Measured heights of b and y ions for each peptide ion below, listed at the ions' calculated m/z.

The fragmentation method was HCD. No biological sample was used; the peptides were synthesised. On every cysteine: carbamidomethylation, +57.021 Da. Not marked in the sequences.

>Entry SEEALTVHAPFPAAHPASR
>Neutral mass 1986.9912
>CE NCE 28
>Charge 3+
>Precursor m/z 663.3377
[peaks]
175.119[131] (y1)
217.082[809] (b2)
284.154[171] (y5 2+)
319.672[122] (y6 2+)
346.124[353] (b3)
403.717[999] (y8 2+)
417.162[312] (b4)
430.241[966] (y4)
477.251[65] (y9 2+)
525.778[374] (y10 2+)
530.246[109] (b5)
561.296[472] (y11 2+)
567.300[368] (y5)
591.793[133] (b11 2+)
629.826[944] (y12 2+)
631.293[170] (b6)
638.337[172] (y6)
640.320[107] (b12 2+)
679.360[343] (y13 2+)
709.374[199] (y7)
729.884[712] (y14 2+)
779.886[194] (b15 2+)
786.426[454] (y15 2+)
806.427[587] (y8)
821.944[549] (y16 2+)
867.421[125] (b8)
886.466[746] (y17 2+)
938.458[315] (b9)
1050.548[610] (y10)
1121.585[118] (y11)
1182.579[247] (b11)
1421.706[109] (b14)

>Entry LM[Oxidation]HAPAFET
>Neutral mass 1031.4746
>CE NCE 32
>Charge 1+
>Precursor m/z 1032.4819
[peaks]
120.066[6] (y1)
261.127[88] (b2)
396.177[120] (y3)
398.186[963] (b3)
467.214[15] (y4)
469.223[934] (b4)
564.266[999] (y5)
566.276[19] (b5)
635.304[295] (y6)
637.313[111] (b6)
772.362[305] (y7)
784.381[81] (b7)
913.424[79] (b8)
919.398[17] (y8)

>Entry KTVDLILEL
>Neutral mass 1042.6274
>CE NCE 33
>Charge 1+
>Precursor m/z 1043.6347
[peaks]
230.150[45] (b2)
329.218[92] (b3)
374.229[18] (y3)
444.245[388] (b4)
487.313[12] (y4)
557.329[676] (b5)
600.397[15] (y5)
670.413[999] (b6)
783.497[453] (b7)
912.540[370] (b8)

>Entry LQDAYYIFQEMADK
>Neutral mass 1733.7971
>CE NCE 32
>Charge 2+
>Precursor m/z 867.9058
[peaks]
147.113[187] (y1)
242.150[511] (b2)
262.140[103] (y2)
333.177[201] (y3)
357.177[541] (b3)
428.214[163] (b4)
464.217[308] (y4)
591.277[71] (b5)
593.260[267] (y5)
721.319[264] (y6)
867.425[999] (b7)
981.471[490] (y8)
1144.534[608] (y9)
1307.598[361] (y10)
1378.635[113] (y11)
1493.662[381] (y12)

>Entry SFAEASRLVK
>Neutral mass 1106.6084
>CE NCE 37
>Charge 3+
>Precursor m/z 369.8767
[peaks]
147.113[822] (y1)
235.108[212] (b2)
246.181[115] (y2)
337.221[65] (y6 2+)
359.265[72] (y3)
437.261[352] (y8 2+)
602.398[362] (y5)
673.436[999] (y6)
802.478[331] (y7)
873.515[102] (y8)

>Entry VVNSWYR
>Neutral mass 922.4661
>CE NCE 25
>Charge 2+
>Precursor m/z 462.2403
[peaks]
175.119[28] (y1)
199.144[226] (b2)
313.187[29] (b3)
338.182[35] (y2)
363.172[9] (y5 2+)
400.219[14] (b4)
412.706[13] (y6 2+)
524.262[60] (y3)
611.294[137] (y4)
725.337[999] (y5)
824.405[138] (y6)

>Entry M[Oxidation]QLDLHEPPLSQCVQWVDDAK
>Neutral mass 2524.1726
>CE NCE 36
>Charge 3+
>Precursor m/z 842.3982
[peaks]
147.113[617] (y1)
218.150[999] (y2)
276.101[673] (b2)
333.177[537] (y3)
389.185[370] (b3)
442.203[191] (b7 2+)
448.204[876] (y4)
490.729[765] (b8 2+)
504.212[372] (b4)
547.272[718] (y5)
733.352[949] (y6)
754.355[350] (b6)
861.410[416] (y7)
883.398[794] (b7)
960.479[236] (y8)
980.451[185] (b8)
1120.509[299] (y9)
1190.587[195] (b10)
1335.600[185] (y11)

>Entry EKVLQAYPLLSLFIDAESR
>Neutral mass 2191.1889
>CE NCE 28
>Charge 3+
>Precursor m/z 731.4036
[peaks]
175.119[68] (y1)
262.151[95] (y2)
391.194[32] (y3)
419.209[38] (y7 2+)
462.231[176] (y4)
465.258[88] (b8 2+)
521.800[63] (b9 2+)
577.258[519] (y5)
578.342[53] (b10 2+)
621.858[105] (b11 2+)
669.393[183] (b6)
678.400[54] (b12 2+)
680.877[46] (y12 2+)
690.342[645] (y6)
751.935[41] (b13 2+)
762.409[34] (y13 2+)
832.456[174] (b7)
837.410[999] (y7)
901.509[31] (b16 2+)
918.499[55] (y16 2+)
950.494[171] (y8)
1037.526[337] (y9)
1042.593[185] (b9)
1150.610[69] (y10)
1155.677[62] (b10)
1242.709[103] (b11)
1355.793[59] (b12)

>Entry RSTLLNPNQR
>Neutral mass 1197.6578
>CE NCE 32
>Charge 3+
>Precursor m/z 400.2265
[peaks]
175.119[209] (y1)
244.140[18] (b2)
257.640[302] (y4 2+)
303.178[122] (y2)
345.188[255] (b3)
391.730[20] (b7 2+)
417.220[304] (y3)
458.272[979] (b4)
514.273[999] (y4)
571.356[417] (b5)
628.316[204] (y5)
685.399[170] (b6)
741.400[16] (y6)